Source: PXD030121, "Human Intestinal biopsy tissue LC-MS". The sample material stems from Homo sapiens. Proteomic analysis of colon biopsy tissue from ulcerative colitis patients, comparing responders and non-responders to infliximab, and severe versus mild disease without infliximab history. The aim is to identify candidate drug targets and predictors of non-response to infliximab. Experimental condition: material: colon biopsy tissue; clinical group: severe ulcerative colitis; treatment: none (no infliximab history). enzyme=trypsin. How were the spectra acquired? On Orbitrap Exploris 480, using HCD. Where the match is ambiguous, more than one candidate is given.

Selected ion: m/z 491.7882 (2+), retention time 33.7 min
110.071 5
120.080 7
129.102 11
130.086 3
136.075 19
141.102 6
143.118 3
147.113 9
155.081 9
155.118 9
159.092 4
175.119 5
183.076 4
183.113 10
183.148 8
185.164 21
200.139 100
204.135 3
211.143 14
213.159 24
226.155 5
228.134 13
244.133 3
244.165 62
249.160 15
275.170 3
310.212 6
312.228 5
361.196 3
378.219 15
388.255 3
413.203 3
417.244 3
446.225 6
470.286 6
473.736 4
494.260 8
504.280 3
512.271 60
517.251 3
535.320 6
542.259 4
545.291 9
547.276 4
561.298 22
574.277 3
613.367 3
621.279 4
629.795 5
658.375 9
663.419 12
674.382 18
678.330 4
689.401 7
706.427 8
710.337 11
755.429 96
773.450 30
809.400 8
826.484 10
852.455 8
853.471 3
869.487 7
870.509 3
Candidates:
  IYK(+43.01)FIQK | 40%
Explained peaks:
y1 +K: 147.113
y2 +Q: 275.170
y3 +I: 388.255
y4 +F: 535.320
y5 +K(+43.01): 706.427
y6 +Y: 869.487
y1-H2O: 129.102
y1-NH3: 130.086
y5-NH3: 689.401
y6-NH3: 852.455
a2: 249.160
imm(F): 120.080
imm(Y): 136.075